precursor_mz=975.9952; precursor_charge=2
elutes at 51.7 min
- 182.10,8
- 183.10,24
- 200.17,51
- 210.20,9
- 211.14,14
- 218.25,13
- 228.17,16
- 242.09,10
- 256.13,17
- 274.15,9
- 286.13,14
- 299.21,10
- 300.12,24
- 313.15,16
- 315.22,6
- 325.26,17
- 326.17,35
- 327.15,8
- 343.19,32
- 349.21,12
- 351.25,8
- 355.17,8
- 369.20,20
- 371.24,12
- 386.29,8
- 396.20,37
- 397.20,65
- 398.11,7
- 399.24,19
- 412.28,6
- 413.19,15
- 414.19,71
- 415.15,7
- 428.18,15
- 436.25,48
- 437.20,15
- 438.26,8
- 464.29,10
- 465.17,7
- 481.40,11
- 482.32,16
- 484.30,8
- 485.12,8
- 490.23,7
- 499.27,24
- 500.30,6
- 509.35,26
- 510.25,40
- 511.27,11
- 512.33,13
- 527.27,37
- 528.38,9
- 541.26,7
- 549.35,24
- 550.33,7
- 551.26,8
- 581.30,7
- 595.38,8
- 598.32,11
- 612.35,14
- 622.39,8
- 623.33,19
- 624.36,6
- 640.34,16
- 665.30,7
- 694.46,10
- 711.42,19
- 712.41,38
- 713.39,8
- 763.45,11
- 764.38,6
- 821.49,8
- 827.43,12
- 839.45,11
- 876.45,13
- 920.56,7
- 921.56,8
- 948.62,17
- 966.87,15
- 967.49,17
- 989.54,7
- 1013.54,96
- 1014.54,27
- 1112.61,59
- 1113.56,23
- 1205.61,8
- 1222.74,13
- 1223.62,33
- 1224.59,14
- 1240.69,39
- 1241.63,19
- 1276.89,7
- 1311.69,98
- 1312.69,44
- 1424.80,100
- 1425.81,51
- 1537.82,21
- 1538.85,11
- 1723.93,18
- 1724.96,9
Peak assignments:
m/z 218.25: y2 +AK
m/z 349.21: y3 +M
m/z 436.25: y4 +S
m/z 549.35: y5 +I
m/z 712.41: y6 +Y
m/z 827.43: y7 +D
m/z 1013.54: y9 +GE
m/z 1112.61: y10 +V
m/z 1240.69: y11 +Q
m/z 1311.69: y12 +A
m/z 1424.80: y13 +L
m/z 1537.82: y14 +I
m/z 1723.93: y16 +DA
m/z 228.17: b2 +QV
m/z 343.19: b3 +D
m/z 414.19: b4 +A
m/z 527.27: b5 +I
m/z 640.34: b6 +L
m/z 711.42: b7 +A
m/z 839.45: b8 +Q
m/z 1223.62: y11-17
m/z 210.20: b2-18
m/z 211.14: b2-17
m/z 325.26: b3-18
m/z 326.17: b3-17
m/z 396.20: b4-18
m/z 397.20: b4-17
m/z 509.35: b5-18
m/z 510.25: b5-17
m/z 622.39: b6-18
m/z 623.33: b6-17
m/z 694.46: b7-17
m/z 821.49: b8-18
m/z 920.56: b9-18
m/z 921.56: b9-17
m/z 200.17: a2
m/z 315.22: a3
m/z 386.29: a4
m/z 499.27: a5
m/z 398.11: b4-17 M+1
m/z 415.15: b4 M+1
m/z 437.20: y4 M+1
m/z 511.27: b5-17 M+1
m/z 528.38: b5 M+1
m/z 550.33: y5 M+1
m/z 624.36: b6-17 M+1
m/z 713.39: y6 M+1
m/z 1014.54: y9 M+1
m/z 1113.56: y10 M+1
m/z 1224.59: y11-17 M+1
m/z 1241.63: y11 M+1
m/z 1312.69: y12 M+1
m/z 1425.81: y13 M+1
m/z 1538.85: y14 M+1
m/z 1724.96: y16 M+1
Best hit: QVDAILAQVGEDYISMAK (99%)
Elemental formula: C85H139N21O29S | Monoisotopic mass: 1949.9768 Da | Precursor mass error: -0.5 ppm | Cleavages seen: 14 of 17 | Protein's organism: Ruminiclostridium cellulolyticum | Measured neutral mass: 1949.976 Da | Order not fixed by the main ion series: Q1-V2, G10-E11, A17-K18

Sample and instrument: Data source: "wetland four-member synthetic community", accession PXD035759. The sample: organism: Ruminiclostridium cellulolyticum + Desulfovibrio vulgaris + Methanospirillum hungatei + Methanosaeta concilii; strain: H10 + Hildenborough + JF-1 + GP6; material: cells (quad-culture cell pellet); medium: modified VM medium with 10 g/L cellulose. Digested with trypsin. Peptides were fragmented with HCD and the spectra were recorded on LTQ Orbitrap Elite. Fragment tolerance: 0.5 m/z.